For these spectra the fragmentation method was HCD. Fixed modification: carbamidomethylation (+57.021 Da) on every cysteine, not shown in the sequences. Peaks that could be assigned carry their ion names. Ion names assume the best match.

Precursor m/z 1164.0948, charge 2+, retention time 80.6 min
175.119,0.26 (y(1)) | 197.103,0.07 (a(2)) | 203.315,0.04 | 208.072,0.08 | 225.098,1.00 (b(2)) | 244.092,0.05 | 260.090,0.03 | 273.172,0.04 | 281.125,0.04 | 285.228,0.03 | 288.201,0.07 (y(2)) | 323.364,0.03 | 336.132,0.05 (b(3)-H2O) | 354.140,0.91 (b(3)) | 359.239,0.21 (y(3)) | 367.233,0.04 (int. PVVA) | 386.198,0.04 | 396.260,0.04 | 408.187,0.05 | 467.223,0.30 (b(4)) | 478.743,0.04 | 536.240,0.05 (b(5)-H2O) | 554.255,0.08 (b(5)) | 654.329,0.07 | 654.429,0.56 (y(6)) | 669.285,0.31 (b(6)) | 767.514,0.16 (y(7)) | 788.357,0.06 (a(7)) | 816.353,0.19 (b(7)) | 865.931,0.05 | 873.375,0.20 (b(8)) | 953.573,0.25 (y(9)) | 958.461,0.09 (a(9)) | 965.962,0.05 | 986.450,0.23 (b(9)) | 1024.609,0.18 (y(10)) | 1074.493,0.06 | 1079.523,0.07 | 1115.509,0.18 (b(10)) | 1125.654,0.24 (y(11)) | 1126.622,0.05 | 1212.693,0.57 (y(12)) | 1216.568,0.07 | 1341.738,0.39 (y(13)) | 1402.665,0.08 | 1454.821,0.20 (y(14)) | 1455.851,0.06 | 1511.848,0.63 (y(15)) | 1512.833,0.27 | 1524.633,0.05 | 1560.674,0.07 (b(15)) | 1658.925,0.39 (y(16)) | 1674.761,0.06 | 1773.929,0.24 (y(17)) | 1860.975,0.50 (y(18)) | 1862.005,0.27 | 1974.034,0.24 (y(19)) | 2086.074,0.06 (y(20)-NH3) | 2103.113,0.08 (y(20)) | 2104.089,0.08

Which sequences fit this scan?
SHELSDFGLESTAGEIPVVAIR (confidence 99%)

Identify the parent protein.
Protein disulfide-isomerase A3 (PDIA3, P30101), residues 308 to 329.